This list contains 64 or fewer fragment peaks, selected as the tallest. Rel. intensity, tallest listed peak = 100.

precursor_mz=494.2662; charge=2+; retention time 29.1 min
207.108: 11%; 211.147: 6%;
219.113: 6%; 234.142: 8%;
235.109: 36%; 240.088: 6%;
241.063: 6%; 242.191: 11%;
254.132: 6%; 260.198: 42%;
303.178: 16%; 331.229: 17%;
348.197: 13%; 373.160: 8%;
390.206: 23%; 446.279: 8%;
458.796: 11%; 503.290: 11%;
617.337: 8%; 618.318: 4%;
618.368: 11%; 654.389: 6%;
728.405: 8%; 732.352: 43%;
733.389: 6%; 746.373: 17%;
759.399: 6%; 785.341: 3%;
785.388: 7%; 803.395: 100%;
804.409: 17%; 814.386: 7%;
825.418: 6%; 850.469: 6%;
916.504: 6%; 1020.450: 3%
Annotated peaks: y(2) +QR = 303.178, y(3) +S = 390.206, y(4) +L = 503.290, y(5) +N = 617.337, y(6) +D = 732.352, y(7) +A = 803.395, y(7)-H2O = 785.388
Possible peptides:
1. ALADNLSQR (99%)
Modifications: none; Calculated mass: 986.5145 Da; Error: +3.4 ppm; Matched intensity: 41%; Cleavages seen: 6 of 8; Stretches of unproven order: A1-L2, Q8-R9

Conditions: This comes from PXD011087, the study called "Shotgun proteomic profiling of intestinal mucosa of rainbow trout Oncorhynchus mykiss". Sampled organism(s): Oncorhynchus mykiss. enzyme=trypsin. The instrument was TripleTOF 5600.